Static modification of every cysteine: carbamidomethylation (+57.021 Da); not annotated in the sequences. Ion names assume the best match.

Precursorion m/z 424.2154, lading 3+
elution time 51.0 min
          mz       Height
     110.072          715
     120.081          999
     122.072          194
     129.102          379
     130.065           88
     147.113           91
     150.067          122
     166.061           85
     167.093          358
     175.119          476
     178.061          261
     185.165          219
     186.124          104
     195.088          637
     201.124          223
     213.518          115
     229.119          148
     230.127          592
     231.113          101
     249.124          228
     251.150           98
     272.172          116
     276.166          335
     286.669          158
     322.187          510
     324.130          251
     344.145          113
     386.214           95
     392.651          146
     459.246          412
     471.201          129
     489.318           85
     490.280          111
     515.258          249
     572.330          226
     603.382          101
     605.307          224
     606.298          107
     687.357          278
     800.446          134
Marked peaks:
175.119 y1 +R
322.187 y2 +F
459.246 y3 +H
230.127 y3++
572.330 y4 +L
286.669 y4++
687.357 y5 +D
800.446 y6 +I
195.088 b2 +GH
324.130 b3 +E
471.201 b4 +F
167.093 a2
201.124 internal ID-CO
229.119 internal ID
251.150 internal LH
110.072 imm H
120.081 imm F
Best match: GHEFIDLHFR
Assignment confidence: secure
PTMs: none | Theoretical neutral mass: 1269.6255 Da | Precursor error: -0.9 ppm | Bond coverage: 8 of 9

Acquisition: The analysed material came from Dreissena polymorpha. Protease: trypsin. Source instrument: Q Exactive.